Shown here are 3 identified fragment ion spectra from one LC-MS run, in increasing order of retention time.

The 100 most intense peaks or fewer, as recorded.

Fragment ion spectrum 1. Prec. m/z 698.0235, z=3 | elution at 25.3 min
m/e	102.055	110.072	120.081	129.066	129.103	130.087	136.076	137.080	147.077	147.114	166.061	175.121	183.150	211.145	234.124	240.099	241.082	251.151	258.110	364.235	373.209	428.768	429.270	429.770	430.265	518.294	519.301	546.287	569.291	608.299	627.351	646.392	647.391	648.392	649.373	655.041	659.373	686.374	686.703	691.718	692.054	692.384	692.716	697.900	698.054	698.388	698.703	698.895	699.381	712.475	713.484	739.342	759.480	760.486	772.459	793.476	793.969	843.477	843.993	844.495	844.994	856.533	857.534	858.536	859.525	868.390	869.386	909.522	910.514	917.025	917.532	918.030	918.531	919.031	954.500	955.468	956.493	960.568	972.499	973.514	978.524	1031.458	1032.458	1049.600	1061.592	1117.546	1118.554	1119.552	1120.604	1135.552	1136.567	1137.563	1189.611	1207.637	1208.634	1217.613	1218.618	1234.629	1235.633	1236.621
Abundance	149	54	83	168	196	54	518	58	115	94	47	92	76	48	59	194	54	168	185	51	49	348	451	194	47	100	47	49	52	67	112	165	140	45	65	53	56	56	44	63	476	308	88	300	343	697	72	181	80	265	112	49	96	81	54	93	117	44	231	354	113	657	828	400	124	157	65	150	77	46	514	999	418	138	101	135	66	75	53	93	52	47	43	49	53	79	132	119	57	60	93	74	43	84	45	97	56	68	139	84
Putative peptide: LHLDEMEYTTM(+15.99)PQVLKK
ID confidence: 0.99
Annotated peaks: 147.114 -> y1; 712.475 -> y6; 859.525 -> y7; 430.265 -> y7^2; 960.568 -> y8; 1061.592 -> y9; 251.151 -> b2; 364.235 -> b3; 608.299 -> b5; 739.342 -> b6; 868.390 -> b7; 1031.458 -> b8; 129.103 -> y1-H2O; 130.087 -> y1-NH3; 1207.637 -> y10-NH3; 102.055 -> imm E; 110.072 -> imm H; 136.076 -> imm Y; 137.080 -> imm Y+i; 713.484 -> y6+i; 869.386 -> b7+i; 1032.458 -> b8+i; 1208.634 -> y10-NH3+i

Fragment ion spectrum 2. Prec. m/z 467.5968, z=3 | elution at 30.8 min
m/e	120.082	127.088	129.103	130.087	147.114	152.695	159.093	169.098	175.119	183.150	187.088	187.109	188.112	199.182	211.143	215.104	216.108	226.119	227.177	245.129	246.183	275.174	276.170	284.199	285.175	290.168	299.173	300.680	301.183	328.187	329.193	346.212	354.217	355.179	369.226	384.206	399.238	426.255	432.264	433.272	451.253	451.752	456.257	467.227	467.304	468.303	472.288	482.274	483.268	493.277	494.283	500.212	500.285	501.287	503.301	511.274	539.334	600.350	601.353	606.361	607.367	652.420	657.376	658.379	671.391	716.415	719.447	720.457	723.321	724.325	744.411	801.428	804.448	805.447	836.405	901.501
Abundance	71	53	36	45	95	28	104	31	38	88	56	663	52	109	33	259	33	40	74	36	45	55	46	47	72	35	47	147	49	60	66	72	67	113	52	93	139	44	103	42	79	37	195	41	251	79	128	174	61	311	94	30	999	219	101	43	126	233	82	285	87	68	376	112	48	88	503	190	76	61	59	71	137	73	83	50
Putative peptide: RLETPFGPAWVK
ID confidence: 0.99
Annotated peaks: 147.114 -> y1; 246.183 -> y2; 432.264 -> y3; 503.301 -> y4; 600.350 -> y5; 300.680 -> y5^2; 657.376 -> y6; 329.193 -> y6^2; 804.448 -> y7; 901.501 -> y8; 451.253 -> y8^2; 399.238 -> b3; 500.285 -> b4; 299.173 -> b5^2; 744.411 -> b6; 801.428 -> b7; 129.103 -> y1-H2O; 130.087 -> y1-NH3; 127.088 -> b2-NH3^2; 482.274 -> b4-H2O; 290.168 -> b5-H2O^2; 472.288 -> a4; 716.415 -> a6; 169.098 -> internal PA; 226.119 -> internal GPA; 245.129 -> internal PF; 355.179 -> internal PAW; 120.082 -> imm F; 159.093 -> imm W; 301.183 -> y5^2+i; 451.752 -> y8^2+i; 501.287 -> b4+i; 601.353 -> y5+i; 658.379 -> y6+i; 805.447 -> y7+i
Likely co-fragmented peptide: DVLIFAGAK (2+, m/z 467.28): 215.104 -> b2; 275.174 -> y3; 328.187 -> b3; 346.212 -> y4; 493.277 -> y5; 606.361 -> y6; 719.447 -> y7

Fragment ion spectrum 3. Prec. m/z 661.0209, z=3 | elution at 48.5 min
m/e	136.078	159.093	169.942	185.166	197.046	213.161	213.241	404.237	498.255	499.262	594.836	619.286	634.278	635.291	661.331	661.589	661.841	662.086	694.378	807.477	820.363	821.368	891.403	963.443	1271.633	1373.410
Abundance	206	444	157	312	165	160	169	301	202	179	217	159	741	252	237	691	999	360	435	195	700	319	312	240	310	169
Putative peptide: LVPTDLAPVLAAWSEENR
ID confidence: 0.90
Annotated peaks: 634.278 -> y5; 820.363 -> y6; 891.403 -> y7; 1271.633 -> y11; 213.161 -> b2; 807.477 -> b8; 185.166 -> a2; 498.255 -> internal PTDLA; 159.093 -> imm W; 821.368 -> y6+i

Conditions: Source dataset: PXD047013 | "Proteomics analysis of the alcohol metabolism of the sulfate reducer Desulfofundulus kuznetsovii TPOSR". The sample was obtained from Desulfofundulus sp. TPOSR. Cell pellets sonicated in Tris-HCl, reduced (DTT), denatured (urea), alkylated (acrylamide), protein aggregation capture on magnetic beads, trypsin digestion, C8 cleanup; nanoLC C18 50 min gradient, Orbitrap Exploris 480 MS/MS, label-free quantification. Experimental condition: strain: TPOSR (DSM 110707); genome: GCF_011393055.1; material: cells; treatment: lactate (20 mM) as electron donor; time: mid-exponential phase. Protease: trypsin. Instrument and fragmentation method: Orbitrap Exploris 480, HCD.